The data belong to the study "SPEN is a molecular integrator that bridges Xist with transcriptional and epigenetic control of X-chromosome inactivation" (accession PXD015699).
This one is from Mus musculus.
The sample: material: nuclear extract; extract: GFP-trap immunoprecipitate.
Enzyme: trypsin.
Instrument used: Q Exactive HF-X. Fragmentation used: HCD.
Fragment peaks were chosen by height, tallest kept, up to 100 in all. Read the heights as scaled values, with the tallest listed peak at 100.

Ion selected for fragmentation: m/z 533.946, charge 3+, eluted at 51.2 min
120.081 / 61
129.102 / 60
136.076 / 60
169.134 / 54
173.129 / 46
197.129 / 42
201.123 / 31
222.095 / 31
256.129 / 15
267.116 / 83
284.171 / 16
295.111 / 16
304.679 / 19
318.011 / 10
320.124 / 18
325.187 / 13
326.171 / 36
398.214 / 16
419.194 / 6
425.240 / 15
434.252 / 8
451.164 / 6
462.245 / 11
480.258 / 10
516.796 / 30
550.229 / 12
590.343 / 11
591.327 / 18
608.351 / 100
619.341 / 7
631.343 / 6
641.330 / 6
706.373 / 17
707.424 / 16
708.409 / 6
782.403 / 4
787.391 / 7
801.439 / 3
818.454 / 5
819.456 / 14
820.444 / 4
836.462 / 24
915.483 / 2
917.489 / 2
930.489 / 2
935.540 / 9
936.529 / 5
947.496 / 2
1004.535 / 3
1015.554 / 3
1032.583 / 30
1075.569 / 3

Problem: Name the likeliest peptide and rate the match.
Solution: MYSSVPVEVPLNHK (high)

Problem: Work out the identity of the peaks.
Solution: 284.171 y2+, 398.214 y3+, 608.351 y5+, 304.679 y5++, 707.424 y6+, 836.462 y7+, 1032.583 y9+, 516.796 y9++, 295.111 b2+, 129.102 y1-H2O+, 591.327 y5-NH3+, 818.454 y7-H2O+, 1015.554 y9-NH3+, 451.164 b4-H2O+, 550.229 b5-H2O+, 267.116 a2+, 169.134 internal VP-CO, 197.129 internal VP, 325.187 internal PLN, 326.171 internal PVE, 425.240 internal VPVE, 462.245 internal PLNH, 136.076 immonium Y

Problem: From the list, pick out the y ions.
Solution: y2, y3, y5, y6, y7 and y9.

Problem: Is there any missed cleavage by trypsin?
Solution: None were missed.

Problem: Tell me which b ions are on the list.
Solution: b2.